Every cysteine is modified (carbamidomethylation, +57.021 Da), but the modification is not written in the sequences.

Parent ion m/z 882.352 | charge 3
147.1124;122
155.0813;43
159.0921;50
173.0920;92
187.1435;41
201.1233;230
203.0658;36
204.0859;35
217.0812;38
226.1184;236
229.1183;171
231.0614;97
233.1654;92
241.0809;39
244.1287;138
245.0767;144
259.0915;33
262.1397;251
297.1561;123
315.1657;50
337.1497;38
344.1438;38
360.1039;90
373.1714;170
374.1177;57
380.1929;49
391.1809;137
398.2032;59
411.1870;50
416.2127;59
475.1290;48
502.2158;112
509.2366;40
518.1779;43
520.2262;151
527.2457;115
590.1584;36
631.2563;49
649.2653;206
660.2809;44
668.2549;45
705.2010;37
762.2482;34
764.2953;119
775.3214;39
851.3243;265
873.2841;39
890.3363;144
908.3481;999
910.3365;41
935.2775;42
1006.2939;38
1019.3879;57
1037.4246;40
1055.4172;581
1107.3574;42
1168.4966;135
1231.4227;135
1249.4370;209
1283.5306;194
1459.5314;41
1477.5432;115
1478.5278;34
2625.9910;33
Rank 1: AATATEDDEDDDIDLFGSDEEEDK
Est. probability: 98%
PTMs: none | Chemical formula: C106H157N25O54 | Monoisotopic mass: 2644.0308 Da | Matched intensity: 87% | Backbone bonds with an ion: 17 of 23 | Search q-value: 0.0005 | Taxon: Equus caballus | Measured neutral mass: 2644.034 Da | Order not fixed by the main ion series: A1-T3, E6-D7, D8-D10
Identified fragments:
147.1124;122 "y1"
155.0813;43 "int AT-H2O"
159.0921;50 "?"
173.0920;92 "int AT"
187.1435;41 "?"
201.1233;230 "int DI-CO"
203.0658;36 "int SD"
204.0859;35 "?"
217.0812;38 "int ED-CO"
226.1184;236 "b3-H2O"
229.1183;171 "int DI"
231.0614;97 "int DD"
233.1654;92 "?"
241.0809;39 "int EE-H2O"
244.1287;138 "b3"
245.0767;144 "int ED"
259.0915;33 "int EE"
262.1397;251 "y2"
297.1561;123 "b4-H2O"
315.1657;50 "b4"
337.1497;38 "?"
344.1438;38 "int DDI"
360.1039;90 "int EDD"
373.1714;170 "y3-H2O"
374.1177;57 "int DEE"
380.1929;49 "?"
391.1809;137 "y3"
398.2032;59 "b5-H2O"
411.1870;50 "?"
416.2127;59 "b5"
475.1290;48 "int DDED"
502.2158;112 "y4-H2O"
509.2366;40 "?"
518.1779;43 "?"
520.2262;151 "y4"
527.2457;115 "b6-H2O"
590.1584;36 "?"
631.2563;49 "y5-H2O"
649.2653;206 "y5"
660.2809;44 "b7"
668.2549;45 "?"
705.2010;37 "?"
762.2482;34 "?"
764.2953;119 "y6"
775.3214;39 "?"
851.3243;265 "y7"
873.2841;39 "?"
890.3363;144 "y8-H2O"
908.3481;999 "y8"
910.3365;41 "?"
935.2775;42 "?"
1006.2939;38 "?"
1019.3879;57 "b10"
1037.4246;40 "?"
1055.4172;581 "y9"
1107.3574;42 "?"
1168.4966;135 "y10"
1231.4227;135 "b12-H2O"
1249.4370;209 "b12"
1283.5306;194 "y11"
1459.5314;41 "b14-H2O"
1477.5432;115 "b14"
1478.5278;34 "?"
2625.9910;33 "?"

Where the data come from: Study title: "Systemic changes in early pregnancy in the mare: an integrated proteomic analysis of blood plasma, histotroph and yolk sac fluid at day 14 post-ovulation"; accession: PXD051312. The specimen is from Equus caballus. Proteins were proteolysed with trypsin. Fragmentation technique: HCD.